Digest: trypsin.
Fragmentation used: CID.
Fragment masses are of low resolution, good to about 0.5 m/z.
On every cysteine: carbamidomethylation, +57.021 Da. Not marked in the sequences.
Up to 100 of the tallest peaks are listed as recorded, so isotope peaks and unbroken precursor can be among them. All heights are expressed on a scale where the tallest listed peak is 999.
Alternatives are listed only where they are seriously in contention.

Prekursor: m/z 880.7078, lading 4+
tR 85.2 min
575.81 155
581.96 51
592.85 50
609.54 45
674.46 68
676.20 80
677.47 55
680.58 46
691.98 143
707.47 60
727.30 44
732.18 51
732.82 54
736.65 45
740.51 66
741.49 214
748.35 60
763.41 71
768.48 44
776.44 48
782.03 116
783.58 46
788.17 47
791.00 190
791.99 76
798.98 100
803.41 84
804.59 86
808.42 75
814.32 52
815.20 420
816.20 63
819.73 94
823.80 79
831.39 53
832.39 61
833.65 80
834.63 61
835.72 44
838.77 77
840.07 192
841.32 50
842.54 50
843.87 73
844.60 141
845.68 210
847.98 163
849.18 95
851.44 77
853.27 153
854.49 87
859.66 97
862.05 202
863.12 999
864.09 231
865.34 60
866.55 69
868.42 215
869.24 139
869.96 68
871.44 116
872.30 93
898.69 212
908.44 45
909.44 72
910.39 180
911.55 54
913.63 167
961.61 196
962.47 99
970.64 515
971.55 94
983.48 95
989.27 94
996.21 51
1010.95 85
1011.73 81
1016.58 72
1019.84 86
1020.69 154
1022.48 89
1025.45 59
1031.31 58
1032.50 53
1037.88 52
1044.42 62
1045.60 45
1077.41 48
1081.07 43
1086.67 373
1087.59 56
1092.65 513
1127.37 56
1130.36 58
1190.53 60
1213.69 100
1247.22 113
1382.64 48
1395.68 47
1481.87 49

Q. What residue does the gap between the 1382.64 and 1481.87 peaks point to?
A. The gap equals 99.23 and corresponds to valine (V), which has a residue mass of 99.07.

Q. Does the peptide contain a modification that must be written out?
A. No reportable modification.

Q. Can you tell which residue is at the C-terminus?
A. Arginine [R].

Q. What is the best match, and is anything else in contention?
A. MNPLVSVLHLYDVVNTPGVTADISHMNTGAVVR
P(correct): 99%

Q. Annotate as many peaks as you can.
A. y17++ 863.12; y19++ 970.64; y31+++ 1092.65; b7 or b13++ 741.49; b16++ 898.69; y19-H2O++ 961.61; b14++ 791.00; y18++ 913.63; b15++ 847.98; y17+++ 575.81; b12++ 691.98; y29+++ 1022.48; b13 1481.87; b12 1382.64